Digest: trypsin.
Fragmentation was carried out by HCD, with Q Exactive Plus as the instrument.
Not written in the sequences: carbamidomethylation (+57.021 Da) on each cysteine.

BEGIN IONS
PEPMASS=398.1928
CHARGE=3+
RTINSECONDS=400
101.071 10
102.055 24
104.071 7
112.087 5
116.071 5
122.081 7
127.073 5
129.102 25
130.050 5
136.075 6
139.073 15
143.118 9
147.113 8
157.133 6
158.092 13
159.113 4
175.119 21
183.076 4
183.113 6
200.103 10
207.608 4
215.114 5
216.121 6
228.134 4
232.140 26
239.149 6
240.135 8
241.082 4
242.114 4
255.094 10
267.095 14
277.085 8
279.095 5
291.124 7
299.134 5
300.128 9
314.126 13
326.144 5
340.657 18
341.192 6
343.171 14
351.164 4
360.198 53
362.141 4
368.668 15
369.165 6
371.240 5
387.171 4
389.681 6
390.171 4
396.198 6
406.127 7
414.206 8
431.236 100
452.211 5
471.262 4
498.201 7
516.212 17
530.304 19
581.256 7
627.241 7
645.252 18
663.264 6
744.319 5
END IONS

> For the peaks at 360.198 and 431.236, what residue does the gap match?
The distance between the peaks is 71.038, which fits the residue mass of alanine (A), 71.037.

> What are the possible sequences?
- EKM[+15.9949]EEVAQGR 0.99

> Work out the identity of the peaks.
immonium Q at 101.071 | a1 at 102.055 | immonium R-NH3 at 112.087 | y1-NH3 at 158.092 | y1 at 175.119 | int(AQ) at 200.103 | y4-NH3++ at 207.608 | y2-NH3 at 215.114 | y4++ at 216.121 | y2 at 232.140 | b2-H2O at 240.135 | int(M[+15.9949]E) at 277.085 | y3-NH3 at 343.171 | y3 at 360.198 | b3-H2O at 387.171 | int(M[+15.9949]EE) at 406.127 | y4-NH3 at 414.206 | y4 at 431.236 | b4-H2O at 516.212 | y5 at 530.304 | b5-H2O at 645.252 | b5 at 663.264 | b6-H2O at 744.319